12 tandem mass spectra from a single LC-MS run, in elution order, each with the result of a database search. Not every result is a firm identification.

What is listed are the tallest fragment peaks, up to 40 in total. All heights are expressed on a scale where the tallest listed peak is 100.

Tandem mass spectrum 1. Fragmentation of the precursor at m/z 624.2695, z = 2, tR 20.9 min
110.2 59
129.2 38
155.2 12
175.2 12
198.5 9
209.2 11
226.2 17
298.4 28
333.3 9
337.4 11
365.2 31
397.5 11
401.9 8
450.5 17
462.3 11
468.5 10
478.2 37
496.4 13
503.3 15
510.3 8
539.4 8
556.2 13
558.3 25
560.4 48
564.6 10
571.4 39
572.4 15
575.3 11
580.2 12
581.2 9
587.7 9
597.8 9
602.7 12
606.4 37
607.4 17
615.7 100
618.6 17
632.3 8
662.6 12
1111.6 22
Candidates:
* KENEEGC(cam)PER, probability 90%
Molecular formula: C48H78N16O21S; Matched intensity: 11%; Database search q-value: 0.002; From protein: 17S U2 SnRNP complex component HTATSF1 (Htatsf1, Q8BGC0)
Explained peaks: 175.2 = y1, 365.2 = y6-H2O 2+, 560.4 = y9 2+

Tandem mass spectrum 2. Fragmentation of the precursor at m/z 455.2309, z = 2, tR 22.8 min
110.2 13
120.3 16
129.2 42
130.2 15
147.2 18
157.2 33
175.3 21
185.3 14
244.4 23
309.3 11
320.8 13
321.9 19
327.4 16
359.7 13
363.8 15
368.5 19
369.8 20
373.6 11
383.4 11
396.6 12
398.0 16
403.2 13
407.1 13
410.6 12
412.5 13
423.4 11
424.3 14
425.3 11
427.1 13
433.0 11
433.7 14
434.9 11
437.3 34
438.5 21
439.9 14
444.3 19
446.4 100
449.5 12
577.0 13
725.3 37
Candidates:
* ALSETSSSK, probability 90%
Molecular formula: C36H64N10O17; Matched intensity: 32%; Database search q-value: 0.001; From protein: Potassium voltage-gated channel subfamily B member 1 (Kcnb1, Q03717)
Explained peaks: 129.2 = y1-H2O, 147.2 = y1, 157.2 = a2, 185.3 = b2, 446.4 = p-H2O 2+, 725.3 = y7

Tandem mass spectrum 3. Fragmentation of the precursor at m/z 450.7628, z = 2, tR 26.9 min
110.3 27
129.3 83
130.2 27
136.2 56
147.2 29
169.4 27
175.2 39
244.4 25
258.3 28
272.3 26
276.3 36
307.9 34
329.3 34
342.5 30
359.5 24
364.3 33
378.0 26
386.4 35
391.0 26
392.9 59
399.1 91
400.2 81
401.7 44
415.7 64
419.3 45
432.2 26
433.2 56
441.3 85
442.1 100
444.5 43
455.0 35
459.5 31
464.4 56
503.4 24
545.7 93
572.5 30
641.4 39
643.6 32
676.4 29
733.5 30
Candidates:
* AGEALSKPK, probability 99%
Molecular formula: C39H69N11O13; Matched intensity: 28%; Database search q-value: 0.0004; From protein: Visual system homeobox 2 (Vsx2, Q61412)
Explained peaks: 129.3 = b2, 147.2 = y1, 244.4 = y2, 258.3 = b3, 329.3 = b4, 378.0 = b8 2+ or y7-H2O 2+, 415.7 = y8 2+, 442.1 = p-H2O 2+, 459.5 = y4, 572.5 = y5, 643.6 = y6

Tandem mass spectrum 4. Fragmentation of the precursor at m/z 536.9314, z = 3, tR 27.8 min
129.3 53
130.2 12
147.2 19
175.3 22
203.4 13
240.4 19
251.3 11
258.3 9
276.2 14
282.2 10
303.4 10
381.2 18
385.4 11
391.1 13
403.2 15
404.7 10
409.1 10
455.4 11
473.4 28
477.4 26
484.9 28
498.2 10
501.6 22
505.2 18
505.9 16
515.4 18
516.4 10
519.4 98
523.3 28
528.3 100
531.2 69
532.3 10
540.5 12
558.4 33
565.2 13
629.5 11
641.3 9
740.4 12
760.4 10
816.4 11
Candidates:
* MADSSGRVGKSGGSGAGK, probability 75%
* KM(ox)EDVIARMQDEK, probability 5%
More than one peptide fits the precursor and some of the fragments.
Explained peaks (top candidate): 147.2 = y1, 403.2 = y10 2+ or b8 2+, 558.4 = b12-H2O 2+

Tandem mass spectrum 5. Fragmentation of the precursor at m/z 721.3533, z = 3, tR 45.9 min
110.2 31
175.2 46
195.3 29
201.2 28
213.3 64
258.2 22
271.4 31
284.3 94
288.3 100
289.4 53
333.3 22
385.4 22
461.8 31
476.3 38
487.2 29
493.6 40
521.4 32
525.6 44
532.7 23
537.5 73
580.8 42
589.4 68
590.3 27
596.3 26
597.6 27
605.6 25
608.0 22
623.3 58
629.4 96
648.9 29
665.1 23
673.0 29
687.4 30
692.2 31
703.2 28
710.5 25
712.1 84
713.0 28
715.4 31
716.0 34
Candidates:
* AESHC(cam)LDHINPSNSLVNVR, probability 90%
Molecular formula: C89H144N30O31S; Matched intensity: 29%; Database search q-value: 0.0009; From protein: Zinc finger protein castor homolog 1 (Casz1, Q9CWL2)
Explained peaks: 110.2 = H immonium, 175.2 = y1, 201.2 = b2, 213.3 = b4 2+, 288.3 = b3, 493.6 = y9 2+, 532.7 = b9 2+, 589.4 = b10 2+, 687.4 = y6, 715.4 = p-H2O 3+

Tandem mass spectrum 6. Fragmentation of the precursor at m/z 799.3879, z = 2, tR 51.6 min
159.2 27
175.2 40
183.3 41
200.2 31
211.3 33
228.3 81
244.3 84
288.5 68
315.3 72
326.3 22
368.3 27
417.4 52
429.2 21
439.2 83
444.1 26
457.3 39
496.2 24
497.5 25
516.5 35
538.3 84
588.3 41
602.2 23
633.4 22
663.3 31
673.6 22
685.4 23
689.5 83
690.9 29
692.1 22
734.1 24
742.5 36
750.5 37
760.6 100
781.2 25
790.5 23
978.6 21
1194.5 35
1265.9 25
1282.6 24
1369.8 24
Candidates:
* ASSSASEAFATSNVLR, probability 90%
* LNSGGSSEDSFVEIR with an M+1 precursor, probability 5%
More than one peptide fits the precursor and some of the fragments.
Molecular formula: C66H108N20O26; Matched intensity: 45%; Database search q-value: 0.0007; From protein: Ventral anterior homeobox 2 (Vax2, Q9WTP9)
Explained peaks (top candidate): 159.2 = b2, 175.2 = y1, 228.3 = b3-H2O, 288.5 = y2, 315.3 = b4-H2O, 588.3 = y5, 602.2 = b7-H2O, 633.4 = y12 2+, 673.6 = b8-H2O, 689.5 = y6, 760.6 = y7, 790.5 = p-H2O 2+, 978.6 = y9, 1194.5 = y11, 1265.9 = y12, 1282.6 = a14

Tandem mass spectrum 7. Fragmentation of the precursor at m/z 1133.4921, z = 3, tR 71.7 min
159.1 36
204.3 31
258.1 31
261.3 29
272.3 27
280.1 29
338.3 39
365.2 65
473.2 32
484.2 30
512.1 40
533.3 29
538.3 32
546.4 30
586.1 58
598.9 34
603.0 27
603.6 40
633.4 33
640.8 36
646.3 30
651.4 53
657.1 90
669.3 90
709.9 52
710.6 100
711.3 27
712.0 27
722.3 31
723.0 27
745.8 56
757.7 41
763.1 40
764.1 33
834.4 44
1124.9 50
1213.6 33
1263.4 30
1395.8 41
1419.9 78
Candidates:
* EHAVTMPC(cam)TWVMAC(cam)AYAPSGC(cam)AIAC(cam)GGLDNK, probability 90%
Molecular formula: C142H220N40O45S6; Matched intensity: 44%; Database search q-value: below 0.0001; From protein: Guanine nucleotide-binding protein subunit beta-5 (Gnb5, P62881)
Explained peaks: 159.1 = W immonium, 261.3 = y2, 338.3 = b3, 538.3 = b5, 546.4 = y5, 603.6 = y6, 657.1 = b11 2+, 669.3 = b6, 710.6 = y14 2+, 745.8 = y15 2+, 763.1 = y7, 834.4 = y8, 1213.6 = b10, 1419.9 = y14

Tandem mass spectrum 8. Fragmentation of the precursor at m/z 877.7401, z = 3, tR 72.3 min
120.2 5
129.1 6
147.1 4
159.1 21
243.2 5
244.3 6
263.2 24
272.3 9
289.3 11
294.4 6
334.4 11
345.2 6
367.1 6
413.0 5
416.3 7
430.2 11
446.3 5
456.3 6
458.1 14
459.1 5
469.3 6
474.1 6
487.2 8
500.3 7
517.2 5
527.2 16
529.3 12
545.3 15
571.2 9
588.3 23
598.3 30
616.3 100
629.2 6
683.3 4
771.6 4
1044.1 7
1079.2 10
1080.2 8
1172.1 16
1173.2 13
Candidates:
* QC(cam)WAEASEQRPTFDEIFNQFK, probability 90%
Molecular formula: C117H167N31O37S; Matched intensity: 25%; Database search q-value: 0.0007; From protein: Retinal guanylyl cyclase 2 (Gucy2f, Q5SDA5)
Explained peaks: 120.2 = F immonium, 129.1 = y1-H2O, 147.1 = y1, 159.1 = W immonium, 289.3 = b2, 294.4 = y2, 458.1 = b3-NH3, 459.1 = b3-NH3 isotope, 529.3 = b4-NH3, 683.3 = y5, 771.6 = y12 2+, 1079.2 = y18 2+, 1172.1 = y19 2+

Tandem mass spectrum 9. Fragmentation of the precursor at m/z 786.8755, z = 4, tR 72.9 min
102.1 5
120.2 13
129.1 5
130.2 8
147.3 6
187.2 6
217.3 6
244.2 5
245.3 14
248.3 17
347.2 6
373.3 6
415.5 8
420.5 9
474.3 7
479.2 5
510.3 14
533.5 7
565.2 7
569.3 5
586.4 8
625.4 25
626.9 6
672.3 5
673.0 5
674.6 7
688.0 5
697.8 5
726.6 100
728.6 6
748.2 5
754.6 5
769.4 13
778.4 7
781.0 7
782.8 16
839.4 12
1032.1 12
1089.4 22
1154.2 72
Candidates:
* KMINVQDVAEC(cam)PHFSSFADELTDYVTK, probability 99%
Molecular formula: C138H210N34O46S2; Matched intensity: 60%; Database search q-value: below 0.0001; From protein: Rod cGMP-specific 3',5'-cyclic phosphodiesterase subunit beta (Pde6b, P23440)
Explained peaks: 120.2 = F immonium, 129.1 = y1-H2O, 130.2 = y1-NH3, 147.3 = y1, 187.2 = b3 2+, 244.2 = b4 2+, 248.3 = y2, 347.2 = y3, 373.3 = b3, 415.5 = b7 2+, 420.5 = y7 2+, 510.3 = y4, 586.4 = b5, 625.4 = y5, 726.6 = y6 or b19 3+, 769.4 = b20 3+, 782.8 = p-H2O 4+, 839.4 = y7, 1089.4 = b19 2+

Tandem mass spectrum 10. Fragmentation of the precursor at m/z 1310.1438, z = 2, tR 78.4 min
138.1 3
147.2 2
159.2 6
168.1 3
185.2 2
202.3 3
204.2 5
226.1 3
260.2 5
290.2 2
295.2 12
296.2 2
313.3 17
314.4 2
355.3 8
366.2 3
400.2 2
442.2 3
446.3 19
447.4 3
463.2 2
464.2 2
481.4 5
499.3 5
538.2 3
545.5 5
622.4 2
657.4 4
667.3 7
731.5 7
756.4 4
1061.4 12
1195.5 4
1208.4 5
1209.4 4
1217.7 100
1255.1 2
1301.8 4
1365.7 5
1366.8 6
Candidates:
* SVPSQPQESTNVGLYEGDWVWLK, probability 90%
Molecular formula: C119H175N29O38; Matched intensity: 25%; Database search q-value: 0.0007; From protein: Retinal guanylyl cyclase 1 (Gucy2e, P52785)
Explained peaks: 147.2 = y1, 260.2 = y2, 446.3 = y3, 447.4 = y3 isotope, 481.4 = b5-H2O, 499.3 = b5, 545.5 = y4, 731.5 = y5, 1061.4 = y18 2+, 1195.5 = y9, 1365.7 = y11

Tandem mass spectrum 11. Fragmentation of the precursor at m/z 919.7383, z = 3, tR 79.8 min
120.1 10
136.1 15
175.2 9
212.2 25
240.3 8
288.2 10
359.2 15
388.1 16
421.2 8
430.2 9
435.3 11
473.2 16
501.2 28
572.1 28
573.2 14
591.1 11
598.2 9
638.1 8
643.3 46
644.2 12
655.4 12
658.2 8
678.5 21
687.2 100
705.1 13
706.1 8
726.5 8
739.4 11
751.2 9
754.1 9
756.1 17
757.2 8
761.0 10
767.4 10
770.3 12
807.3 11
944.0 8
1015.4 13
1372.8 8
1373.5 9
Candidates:
* VDSGC(cam)WM(ox)LYEQPNFAGC(cam)QYFLR, probability 90%
Molecular formula: C123H173N31O36S3; Matched intensity: 40%; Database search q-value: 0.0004
Explained peaks: 120.1 = F immonium, 136.1 = Y immonium, 175.2 = y1, 288.2 = y2, 359.2 = b4, 435.3 = y3, 501.2 = b5-H2O, 598.2 = y4, 687.2 = y11 2+ or b6-H2O, 705.1 = b6, 726.5 = y5, 751.2 = y12 2+, 1372.8 = y11

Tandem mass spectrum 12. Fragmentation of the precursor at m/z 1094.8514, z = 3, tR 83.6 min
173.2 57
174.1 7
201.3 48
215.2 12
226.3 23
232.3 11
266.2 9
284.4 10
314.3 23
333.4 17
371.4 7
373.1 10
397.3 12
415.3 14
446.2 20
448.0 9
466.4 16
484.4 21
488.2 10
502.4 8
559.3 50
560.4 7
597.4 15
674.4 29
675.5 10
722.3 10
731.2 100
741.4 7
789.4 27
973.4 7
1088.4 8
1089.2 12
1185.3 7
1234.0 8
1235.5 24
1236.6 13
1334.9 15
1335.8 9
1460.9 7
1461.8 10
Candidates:
* SILTSISDVHQNM(ox)GYC(cam)PQFDAIDDLLTGR, probability 99%
Molecular formula: C140H220N38O49S2; Matched intensity: 80%; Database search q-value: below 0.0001; From protein: Retinal-specific phospholipid-transporting ATPase ABCA4 (Abca4, O35600)
Explained peaks: 173.2 = a2, 201.3 = b2, 215.2 = y2-NH3, 232.3 = y2, 314.3 = b3, 333.4 = y3, 397.3 = b4-H2O, 415.3 = b4, 446.2 = y4, 484.4 = b5-H2O, 502.4 = b5, 559.3 = y5, 560.4 = y5 isotope, 597.4 = b6-H2O, 674.4 = y6, 675.5 = y6 isotope, 731.2 = y13 2+, 741.4 = b14-H2O 2+, 789.4 = y7, 973.4 = y9, 1088.4 = y10, 1234.0 = y21 2+, 1235.5 = y11, 1236.6 = y11 isotope, 1334.9 = y23 2+, 1460.9 = y13

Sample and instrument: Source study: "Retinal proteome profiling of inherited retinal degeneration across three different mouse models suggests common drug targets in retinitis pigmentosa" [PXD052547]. Sample: Mus musculus. The study profiles the retinal proteome of three inherited retinal degeneration mouse models (rd10, RhoP23H/WT and Rpe65 knockout) against age- and sex-matched wild-type mice to find shared disease pathways and drug targets in retinitis pigmentosa. Cohorts were raised at two institutions and measured in three facilities with data-dependent or data-independent acquisition. The runs here are P23H heterozygous retinas from one data-dependent acquisition cohort. Conditions of this sample: material: retina; genotype: RhoP23H/WT heterozygous; health: retinitis pigmentosa model (autosomal dominant). The protease here was trypsin. Instrument used: Orbitrap Fusion Lumos. Fragmentation used: HCD. Expect fragment mass errors of up to 0.5 m/z.